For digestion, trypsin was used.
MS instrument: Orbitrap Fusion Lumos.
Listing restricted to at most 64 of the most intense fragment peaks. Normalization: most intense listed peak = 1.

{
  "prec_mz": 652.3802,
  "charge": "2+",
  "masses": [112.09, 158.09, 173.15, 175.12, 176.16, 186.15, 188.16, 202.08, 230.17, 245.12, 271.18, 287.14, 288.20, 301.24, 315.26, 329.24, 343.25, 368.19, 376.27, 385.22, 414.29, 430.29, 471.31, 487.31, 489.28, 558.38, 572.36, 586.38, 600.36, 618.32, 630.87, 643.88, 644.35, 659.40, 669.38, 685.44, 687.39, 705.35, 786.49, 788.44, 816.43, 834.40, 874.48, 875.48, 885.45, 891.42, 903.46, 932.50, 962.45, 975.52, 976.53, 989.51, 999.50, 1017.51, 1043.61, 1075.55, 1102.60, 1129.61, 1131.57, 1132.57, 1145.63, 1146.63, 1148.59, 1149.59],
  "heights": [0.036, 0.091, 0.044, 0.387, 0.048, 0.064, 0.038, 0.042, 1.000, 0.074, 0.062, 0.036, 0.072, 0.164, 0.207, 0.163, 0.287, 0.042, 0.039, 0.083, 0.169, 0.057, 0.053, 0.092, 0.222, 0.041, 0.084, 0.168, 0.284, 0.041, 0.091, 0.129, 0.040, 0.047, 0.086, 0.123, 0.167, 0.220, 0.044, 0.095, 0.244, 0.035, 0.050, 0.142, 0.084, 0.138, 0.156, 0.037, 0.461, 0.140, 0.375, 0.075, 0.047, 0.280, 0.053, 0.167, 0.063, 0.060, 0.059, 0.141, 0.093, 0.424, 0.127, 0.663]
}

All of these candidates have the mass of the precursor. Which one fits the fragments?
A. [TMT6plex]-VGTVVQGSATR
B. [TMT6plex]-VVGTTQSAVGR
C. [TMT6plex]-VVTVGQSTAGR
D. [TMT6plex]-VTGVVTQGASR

Option D, [TMT6plex]-VTGVVTQGASR. Series b and y, matched ions: 6 for A, 5 for B, 4 for C and 9 for D.

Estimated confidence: 0.99
Interpreted peaks:
230.17 tag ion
175.12 y1
586.38 b4
301.24 a1
329.24 b1
975.52 y10
685.44 b5
487.31 b3
158.09 y1-NH3
245.12 y2-NH3
430.29 b2
874.48 y9
786.49 b6
558.38 a4
112.09 immonium R-NH3